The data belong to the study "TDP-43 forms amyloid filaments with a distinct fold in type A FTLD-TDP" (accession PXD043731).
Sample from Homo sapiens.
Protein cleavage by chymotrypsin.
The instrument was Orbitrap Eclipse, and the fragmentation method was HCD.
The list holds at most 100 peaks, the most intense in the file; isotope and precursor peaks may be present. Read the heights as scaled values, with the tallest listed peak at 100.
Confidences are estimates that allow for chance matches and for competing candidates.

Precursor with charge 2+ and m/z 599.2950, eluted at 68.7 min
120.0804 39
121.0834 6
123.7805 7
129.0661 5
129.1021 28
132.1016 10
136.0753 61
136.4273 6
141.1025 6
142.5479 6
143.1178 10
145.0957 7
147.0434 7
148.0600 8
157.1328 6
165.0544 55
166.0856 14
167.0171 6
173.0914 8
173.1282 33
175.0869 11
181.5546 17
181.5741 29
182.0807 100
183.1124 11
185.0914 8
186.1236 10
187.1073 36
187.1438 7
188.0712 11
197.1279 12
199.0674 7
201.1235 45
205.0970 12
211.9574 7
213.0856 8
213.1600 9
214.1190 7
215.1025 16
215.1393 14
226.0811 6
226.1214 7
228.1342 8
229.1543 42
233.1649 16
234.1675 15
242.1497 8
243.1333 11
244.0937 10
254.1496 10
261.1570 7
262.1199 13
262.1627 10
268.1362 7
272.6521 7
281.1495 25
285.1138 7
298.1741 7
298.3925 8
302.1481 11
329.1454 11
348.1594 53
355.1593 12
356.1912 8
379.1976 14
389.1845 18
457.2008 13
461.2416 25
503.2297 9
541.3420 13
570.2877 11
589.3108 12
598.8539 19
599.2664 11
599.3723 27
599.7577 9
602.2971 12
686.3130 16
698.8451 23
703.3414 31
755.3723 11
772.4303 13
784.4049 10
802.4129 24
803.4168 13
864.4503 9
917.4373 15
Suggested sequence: SIM(ox)IQNVDVY
Confidence: 0.99
Monoisotopic mass: 1196.5747 Da
Precursor error: +0.6 ppm
Explained intensity: 38%
Species: Homo sapiens
Neutral mass: 1196.575 Da
Labelled peaks:
136.0753	imm(Y)
173.1282	a2
182.0807	y1
183.1124	b2-H2O
201.1235	b2
281.1495	y2
329.1454	internal NVD
348.1594	b3
356.1912	internal IQN
389.1845	internal M(ox)IQ
457.2008	internal QNVD
461.2416	b4
503.2297	internal M(ox)IQN
686.3130	b6-NH3
703.3414	b6
784.4049	b7-H2O
802.4129	b7
803.4168	b7+i
917.4373	b8